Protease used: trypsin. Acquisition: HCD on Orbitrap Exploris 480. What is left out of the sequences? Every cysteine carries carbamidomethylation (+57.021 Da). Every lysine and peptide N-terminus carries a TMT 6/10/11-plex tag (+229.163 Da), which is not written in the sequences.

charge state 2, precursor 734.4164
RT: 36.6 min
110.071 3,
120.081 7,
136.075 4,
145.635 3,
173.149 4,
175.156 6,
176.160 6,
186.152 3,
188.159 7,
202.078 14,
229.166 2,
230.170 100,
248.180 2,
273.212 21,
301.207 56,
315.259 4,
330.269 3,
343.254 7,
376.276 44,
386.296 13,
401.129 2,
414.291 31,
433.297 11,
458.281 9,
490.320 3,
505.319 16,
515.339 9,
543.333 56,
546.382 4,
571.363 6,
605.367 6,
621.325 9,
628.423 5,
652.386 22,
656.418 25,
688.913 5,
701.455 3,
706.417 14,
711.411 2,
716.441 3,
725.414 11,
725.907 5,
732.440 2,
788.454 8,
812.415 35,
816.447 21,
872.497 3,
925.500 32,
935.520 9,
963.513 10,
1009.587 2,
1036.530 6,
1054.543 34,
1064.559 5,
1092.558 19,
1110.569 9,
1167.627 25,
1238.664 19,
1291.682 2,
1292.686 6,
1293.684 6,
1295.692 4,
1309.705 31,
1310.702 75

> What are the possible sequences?
1. AIELCFEK 99%

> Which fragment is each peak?
376.276	y1
505.319	y2
652.386	y3
812.415	y4
925.500	y5
1054.543	y6
1167.627	y7
301.207	b1
414.291	b2
543.333	b3
656.418	b4
816.447	b5
963.513	b6
1092.558	b7
1036.530	y6-H2O
273.212	a1
386.296	a2
515.339	a3
628.423	a4
788.454	a5
935.520	a6
1064.559	a7
725.414	precursor-H2O^2+
725.907	precursor-NH3^2+
120.081	immonium F
230.170	whole tag

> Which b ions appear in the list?
b1, b2, b3, b4, b5, b6 and b7.

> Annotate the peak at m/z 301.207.
Identity of m/z 301.207: b1 - the first residue (A), charge 1+.

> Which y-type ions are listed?
y1, y2, y3, y4, y5, y6 and y7.

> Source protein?
2-succinyl-5-enolpyruvyl-6-hydroxy-3-cyclohexene-1-carboxylate synthase (menD, A0AAD0YXY2, Chryseobacterium indologenes), residues 154 to 161.